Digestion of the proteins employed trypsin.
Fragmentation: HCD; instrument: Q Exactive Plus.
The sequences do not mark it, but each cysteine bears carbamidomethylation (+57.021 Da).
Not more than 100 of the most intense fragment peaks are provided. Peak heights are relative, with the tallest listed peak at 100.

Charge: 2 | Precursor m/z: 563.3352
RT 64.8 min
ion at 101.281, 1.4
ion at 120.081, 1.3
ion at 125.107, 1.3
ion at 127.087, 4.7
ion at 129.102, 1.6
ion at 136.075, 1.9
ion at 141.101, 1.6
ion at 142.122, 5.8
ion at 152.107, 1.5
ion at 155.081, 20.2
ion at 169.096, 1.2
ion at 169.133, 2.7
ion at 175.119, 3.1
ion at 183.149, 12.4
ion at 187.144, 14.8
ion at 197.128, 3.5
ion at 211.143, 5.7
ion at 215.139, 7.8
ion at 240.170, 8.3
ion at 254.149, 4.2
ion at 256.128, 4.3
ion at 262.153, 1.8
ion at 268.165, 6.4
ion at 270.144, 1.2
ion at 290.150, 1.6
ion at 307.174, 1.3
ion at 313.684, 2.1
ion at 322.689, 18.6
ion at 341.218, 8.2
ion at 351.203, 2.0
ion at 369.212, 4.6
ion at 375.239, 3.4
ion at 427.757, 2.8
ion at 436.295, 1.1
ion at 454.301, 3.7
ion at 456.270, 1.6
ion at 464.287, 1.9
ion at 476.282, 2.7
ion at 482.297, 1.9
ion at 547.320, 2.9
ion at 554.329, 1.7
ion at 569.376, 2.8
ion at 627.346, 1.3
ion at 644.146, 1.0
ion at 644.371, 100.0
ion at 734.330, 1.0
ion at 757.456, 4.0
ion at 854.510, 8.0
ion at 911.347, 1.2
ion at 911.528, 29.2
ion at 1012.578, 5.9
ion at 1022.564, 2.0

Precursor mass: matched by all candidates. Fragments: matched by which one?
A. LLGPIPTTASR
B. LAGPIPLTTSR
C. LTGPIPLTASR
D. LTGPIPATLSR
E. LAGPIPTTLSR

(D)
How many b and y ions match? 3 for A, 3 for B, 14 for C, 16 for D and 5 for E.

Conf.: very strong, 99%
Interpreted peaks: 644.371 -> y6, 911.528 -> y9, 155.081 -> int. GP, 322.689 -> y6^2, 187.144 -> a2, 183.149 -> int. PI-CO, 341.218 -> a4, 854.510 -> y8, 215.139 -> b2, 268.165 -> int. GPI, 1012.578 -> y10, 211.143 -> int. PI, 127.087 -> int. GP-CO, 369.212 -> b4, 256.128 -> int. TGP, 254.149 -> b3-H2O, 757.456 -> y7, 454.301 -> a5, 197.128 -> b2-H2O, 375.239 -> y3, 175.119 -> y1, 547.320 -> y5, 427.757 -> y8^2, 476.282 -> y4, 313.684 -> y6-H2O^2, 351.203 -> b4-H2O, 482.297 -> b5, 464.287 -> b5-H2O, 262.153 -> y2, 554.329 -> precursor-H2O^2, 141.101 -> int. PA-CO, 456.270 -> y9^2, 627.346 -> y6-NH3, 270.144 -> int. PAT, 169.096 -> int. PA